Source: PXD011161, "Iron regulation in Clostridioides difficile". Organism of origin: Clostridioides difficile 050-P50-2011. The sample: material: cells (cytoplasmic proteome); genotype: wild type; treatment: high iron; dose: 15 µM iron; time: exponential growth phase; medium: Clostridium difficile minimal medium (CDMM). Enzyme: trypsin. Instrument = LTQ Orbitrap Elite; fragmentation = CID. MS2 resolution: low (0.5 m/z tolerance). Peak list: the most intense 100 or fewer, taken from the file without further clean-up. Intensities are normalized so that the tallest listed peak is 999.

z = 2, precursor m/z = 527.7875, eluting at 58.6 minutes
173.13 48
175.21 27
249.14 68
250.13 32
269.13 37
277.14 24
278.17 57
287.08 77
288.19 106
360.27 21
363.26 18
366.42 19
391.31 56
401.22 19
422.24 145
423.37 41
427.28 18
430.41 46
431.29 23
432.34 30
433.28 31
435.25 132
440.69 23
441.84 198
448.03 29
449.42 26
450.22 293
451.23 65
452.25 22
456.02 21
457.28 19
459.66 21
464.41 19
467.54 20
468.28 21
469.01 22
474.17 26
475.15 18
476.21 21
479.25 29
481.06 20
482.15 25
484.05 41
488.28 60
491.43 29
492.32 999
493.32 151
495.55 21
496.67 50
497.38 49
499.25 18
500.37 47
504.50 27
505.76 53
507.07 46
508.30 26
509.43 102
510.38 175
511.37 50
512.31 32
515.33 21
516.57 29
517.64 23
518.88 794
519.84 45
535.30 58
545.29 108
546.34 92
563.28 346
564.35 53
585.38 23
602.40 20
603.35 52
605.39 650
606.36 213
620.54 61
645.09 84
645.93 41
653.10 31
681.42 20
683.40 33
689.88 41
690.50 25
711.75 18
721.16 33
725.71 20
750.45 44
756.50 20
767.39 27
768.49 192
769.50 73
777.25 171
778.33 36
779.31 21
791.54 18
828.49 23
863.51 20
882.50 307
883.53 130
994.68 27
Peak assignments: {"175.21": "y1+", "288.19": "y2+", "435.25": "y3+", "492.32": "y4+", "605.39": "y5+", "768.49": "y6+", "882.50": "y7+", "441.84": "y7++", "173.13": "b2+", "287.08": "b3+", "450.22": "b4+", "563.28": "b5+", "767.39": "b7+", "269.13": "b3-H2O+", "545.29": "b5-H2O+", "602.40": "b6-H2O+", "603.35": "b6-NH3+", "863.51": "b8-NH3+", "422.24": "a4+", "518.88": "precursor-H2O++", "451.23": "b4+ isotope", "493.32": "y4+ isotope", "564.35": "b5+ isotope", "606.36": "y5+ isotope", "769.50": "y6+ isotope", "883.53": "y7+ isotope"}
Peptide: ATNYIGFLR, probability 99%
Modifications: none | Calculated monoisotopic mass: 1053.5607 Da | Share of listed intensity explained: 66% | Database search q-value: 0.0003 | Neutral mass: 1053.560 Da | Residues whose order the peaks leave open: A1-T2